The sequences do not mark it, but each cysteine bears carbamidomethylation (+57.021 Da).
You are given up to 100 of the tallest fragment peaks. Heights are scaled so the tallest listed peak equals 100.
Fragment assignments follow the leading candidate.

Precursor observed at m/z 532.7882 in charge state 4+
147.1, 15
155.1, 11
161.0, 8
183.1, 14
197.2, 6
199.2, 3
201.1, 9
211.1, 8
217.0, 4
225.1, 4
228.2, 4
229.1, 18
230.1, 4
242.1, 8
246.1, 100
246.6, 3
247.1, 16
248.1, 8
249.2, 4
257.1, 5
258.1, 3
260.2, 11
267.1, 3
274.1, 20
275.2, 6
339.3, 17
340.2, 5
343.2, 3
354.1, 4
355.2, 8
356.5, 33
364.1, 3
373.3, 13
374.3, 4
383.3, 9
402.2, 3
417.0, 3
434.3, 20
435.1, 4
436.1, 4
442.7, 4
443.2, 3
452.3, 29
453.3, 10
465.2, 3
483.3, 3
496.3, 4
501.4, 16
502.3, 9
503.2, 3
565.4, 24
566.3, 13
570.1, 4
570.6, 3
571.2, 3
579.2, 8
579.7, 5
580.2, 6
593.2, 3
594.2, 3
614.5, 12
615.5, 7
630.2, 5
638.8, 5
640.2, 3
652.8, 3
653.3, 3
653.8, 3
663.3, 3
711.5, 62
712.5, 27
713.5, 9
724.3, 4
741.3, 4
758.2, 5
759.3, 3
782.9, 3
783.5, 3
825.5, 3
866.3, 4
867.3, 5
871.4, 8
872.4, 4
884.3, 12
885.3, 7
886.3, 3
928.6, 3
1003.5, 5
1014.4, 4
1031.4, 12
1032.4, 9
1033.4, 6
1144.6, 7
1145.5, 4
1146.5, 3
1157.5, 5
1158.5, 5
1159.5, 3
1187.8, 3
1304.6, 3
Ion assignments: 147.1: y(1), 246.1: a(2), 260.2: y(2), 274.1: b(2), 355.2: y(3)-H2O, 356.5: y(6)^2, 373.3: y(3), 374.3: y(3) isotope, 434.3: b(3), 435.1: b(3) isotope, 501.4: y(4), 579.2: b(9)^2, 614.5: y(5), 652.8: b(10)^2, 711.5: y(6), 712.5: y(6) isotope, 1157.5: b(9), 1187.8: y(10), 1304.6: b(10)
Rank 1: CLCIQEHSEFIPLKLIK
Probability correct: 99%
Other candidates: none in contention
Modifications: only the fixed ones | Error: +0.8 ppm | Bond coverage: 11 of 16 | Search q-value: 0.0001 | From protein: C-X-C motif chemokine 15 (Cxcl15, Q9WVL7) | Protein's organism: Mus musculus | Neutral mass: 2127.124 Da

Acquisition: Sample species: Mus musculus. enzyme=trypsin. Expect fragment mass errors of up to 0.5 m/z.